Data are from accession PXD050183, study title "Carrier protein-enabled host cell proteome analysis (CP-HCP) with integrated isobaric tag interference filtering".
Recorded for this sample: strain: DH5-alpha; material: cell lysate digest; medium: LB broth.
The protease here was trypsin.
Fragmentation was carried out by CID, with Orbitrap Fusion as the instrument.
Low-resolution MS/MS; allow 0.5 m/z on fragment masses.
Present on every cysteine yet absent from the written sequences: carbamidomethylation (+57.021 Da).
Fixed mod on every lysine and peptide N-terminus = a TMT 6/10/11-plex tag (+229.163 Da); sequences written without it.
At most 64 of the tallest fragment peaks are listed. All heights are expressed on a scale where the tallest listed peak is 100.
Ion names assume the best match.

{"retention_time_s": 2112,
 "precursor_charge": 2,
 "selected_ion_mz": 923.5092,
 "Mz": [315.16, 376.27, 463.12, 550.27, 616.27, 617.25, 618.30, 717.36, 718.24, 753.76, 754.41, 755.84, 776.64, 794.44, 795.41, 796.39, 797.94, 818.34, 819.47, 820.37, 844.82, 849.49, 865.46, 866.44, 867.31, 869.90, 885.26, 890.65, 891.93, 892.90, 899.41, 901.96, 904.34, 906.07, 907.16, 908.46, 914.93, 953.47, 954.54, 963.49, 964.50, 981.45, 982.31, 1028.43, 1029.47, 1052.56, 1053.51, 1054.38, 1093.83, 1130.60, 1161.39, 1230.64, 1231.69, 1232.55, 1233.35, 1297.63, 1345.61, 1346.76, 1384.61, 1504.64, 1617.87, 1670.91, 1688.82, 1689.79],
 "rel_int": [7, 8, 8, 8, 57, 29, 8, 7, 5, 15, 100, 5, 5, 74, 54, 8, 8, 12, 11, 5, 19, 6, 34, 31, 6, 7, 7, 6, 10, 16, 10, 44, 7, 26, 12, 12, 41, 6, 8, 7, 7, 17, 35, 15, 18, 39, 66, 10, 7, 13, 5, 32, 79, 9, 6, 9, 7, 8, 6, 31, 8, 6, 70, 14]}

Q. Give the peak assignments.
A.
- 376.27: y1
- 463.12: y2
- 550.27: y3
- 794.44: y5
- 865.46: y6
- 1028.43: y7
- 1230.64: y9
- 1345.61: y10
- 616.27: b4
- 717.36: b5
- 818.34: b6
- 981.45: b7
- 1052.56: b8
- 963.49: b7-H2O
- 964.50: b7-NH3
- 315.16: a1
- 953.47: a7
- 914.93: precursor-H2O++
- 617.25: b4 M+1

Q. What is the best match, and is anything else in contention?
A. {"IGTDTTYAPFSSK": 0.99}

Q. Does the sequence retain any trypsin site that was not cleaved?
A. There are none.

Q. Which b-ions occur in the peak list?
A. b4, b5, b6, b7 and b8.

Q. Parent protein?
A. Lysine/arginine/ornithine-binding periplasmic protein (argT, P09551), residues 30 to 42.